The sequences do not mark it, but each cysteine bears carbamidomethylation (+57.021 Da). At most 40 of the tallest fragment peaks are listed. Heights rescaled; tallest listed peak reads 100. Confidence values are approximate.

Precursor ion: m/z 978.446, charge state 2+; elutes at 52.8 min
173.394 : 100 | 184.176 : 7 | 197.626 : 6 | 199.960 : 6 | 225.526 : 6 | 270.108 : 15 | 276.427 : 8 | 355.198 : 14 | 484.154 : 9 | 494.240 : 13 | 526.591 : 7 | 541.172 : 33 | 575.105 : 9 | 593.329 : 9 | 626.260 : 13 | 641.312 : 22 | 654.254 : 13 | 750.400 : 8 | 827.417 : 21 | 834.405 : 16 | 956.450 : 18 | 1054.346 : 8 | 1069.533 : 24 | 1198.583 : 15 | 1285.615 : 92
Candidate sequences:
#1 CQPDGISELESVFSTMR (prob. 98%)
Modified residues: only the fixed ones | Formula: C81H130N22O30S2 | Monoisotopic mass: 1954.8765 Da | Matched intensity: 59% | Bond coverage: 8 of 16 | Taxon: Ferrimicrobium acidiphilum | Order not fixed by the main ion series: C1-Q2, P3-I6, S11-V12, S14-R17
Ion assignments: 494.240 (y4); 641.312 (y5 +F); 827.417 (y7 +SV); 956.450 (y8 +E); 1069.533 (y9 +L); 1198.583 (y10 +E); 1285.615 (y11 +S); 834.405 (y15 2+); 484.154 (b4-NH3); 541.172 (b5-NH3); 654.254 (b6-NH3); 270.108 (internal PDG)

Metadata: Species: Ferrimicrobium acidiphilum DSM 19497. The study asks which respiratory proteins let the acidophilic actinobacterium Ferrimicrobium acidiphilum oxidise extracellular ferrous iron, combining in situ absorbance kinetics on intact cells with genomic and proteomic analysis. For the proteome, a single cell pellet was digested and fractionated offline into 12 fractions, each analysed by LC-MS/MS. Sample details: run type: fraction series; strain: DSM 19497; material: cells; fraction: basic reverse phase fraction 11. The protein sample was treated with trypsin for digestion. Acquisition: HCD on Orbitrap Fusion.